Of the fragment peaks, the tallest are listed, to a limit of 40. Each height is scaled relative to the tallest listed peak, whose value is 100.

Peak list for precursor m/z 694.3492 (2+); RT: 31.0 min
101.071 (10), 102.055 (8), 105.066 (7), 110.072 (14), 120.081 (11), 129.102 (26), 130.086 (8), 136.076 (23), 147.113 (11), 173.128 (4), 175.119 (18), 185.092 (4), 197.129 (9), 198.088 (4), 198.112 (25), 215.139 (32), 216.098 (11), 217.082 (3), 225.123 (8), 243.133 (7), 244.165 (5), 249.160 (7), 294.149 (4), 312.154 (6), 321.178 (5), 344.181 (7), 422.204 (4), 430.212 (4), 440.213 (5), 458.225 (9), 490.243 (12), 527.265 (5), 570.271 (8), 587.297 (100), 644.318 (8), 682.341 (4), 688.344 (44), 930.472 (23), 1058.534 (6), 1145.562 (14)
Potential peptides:
1. ELSQK[Glutaryl]TPPSMR [0.90]
PTMs: glutarylation on K5 | Formula: C58H98N16O21S | Calculated mass: 1386.6813 Da | Precursor error: +1.8 ppm | Observed mass: 1386.684 Da | Order not fixed by the main ion series: E1-L2, P8-M10
Fragment ions: 175.119 is y1, 490.243 is y4, 587.297 is y5, 294.149 is y5^2, 688.344 is y6, 930.472 is y7, 1058.534 is y8, 1145.562 is y9, 243.133 is b2, 458.225 is b4, 570.271 is y5-17, 225.123 is b2-18, 312.154 is b3-18, 440.213 is b4-18, 682.341 is b5-18, 102.055 is a1, 215.139 is a2, 185.092 is int PS, 198.088 is int SQ-18, 216.098 is int SQ, 344.181 is int K[Glutaryl]T, 101.071 is immonium Q

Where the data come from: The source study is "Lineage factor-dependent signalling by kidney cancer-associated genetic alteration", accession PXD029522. organism=Homo sapiens. Experimental condition: material: cells; health: clear cell renal cell carcinoma; treatment: anti-PAX8 pull-down. The peptides result from digestion with trypsin. MS/MS on Q Exactive, fragmentation by HCD.